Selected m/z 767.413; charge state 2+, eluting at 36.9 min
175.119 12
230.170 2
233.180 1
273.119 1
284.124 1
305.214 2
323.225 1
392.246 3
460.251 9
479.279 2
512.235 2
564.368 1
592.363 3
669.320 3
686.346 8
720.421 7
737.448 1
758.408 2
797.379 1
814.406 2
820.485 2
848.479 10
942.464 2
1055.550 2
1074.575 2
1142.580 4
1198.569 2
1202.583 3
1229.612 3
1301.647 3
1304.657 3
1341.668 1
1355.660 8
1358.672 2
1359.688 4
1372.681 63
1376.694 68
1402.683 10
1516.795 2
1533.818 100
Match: (tmtpro)-SSLQQPEGIDR (confidence 99%)
Modifications: a TMTpro tag on the N-terminus | Molecular formula: C58[13C]7H109N17[15N]2O23 | Bonds covered: 7 of 10 | Protein's organism: Rattus norvegicus | Order not shown by the fragments: P6-E7, G8-D10
Peak labels:
  1533.818 p
  175.119 y1
  848.479 b5
  460.251 y4
  686.346 y6
  720.421 b4
  1142.580 y10
  592.363 b3
  669.320 y6-NH3
  392.246 b1
  942.464 y8
  479.279 b2
  758.408 p-H2O^2
  1074.575 b7
  1055.550 y9
  814.406 y7
  820.485 a5
  305.214 intact tag
  512.235 internal PEGID
  273.119 y2-NH3
  284.124 internal PEG
  564.368 a3
  797.379 y7-NH3

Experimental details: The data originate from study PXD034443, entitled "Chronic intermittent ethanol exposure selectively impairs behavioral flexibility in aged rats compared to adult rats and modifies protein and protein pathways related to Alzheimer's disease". Sample origin: Rattus norvegicus. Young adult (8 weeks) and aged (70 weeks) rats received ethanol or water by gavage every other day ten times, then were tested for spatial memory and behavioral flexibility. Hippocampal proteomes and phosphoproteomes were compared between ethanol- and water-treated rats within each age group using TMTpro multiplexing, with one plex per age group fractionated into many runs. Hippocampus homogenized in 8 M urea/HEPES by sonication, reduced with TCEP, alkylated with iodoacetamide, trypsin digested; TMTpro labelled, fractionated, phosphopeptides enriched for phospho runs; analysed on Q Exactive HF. Sample details: material: hippocampus; time: aged (70 weeks old at start); tmt mix: ethanol gavage and water gavage rats; fraction: 15. Proteins were subjected to digestion with trypsin. Spectra from Q Exactive HF.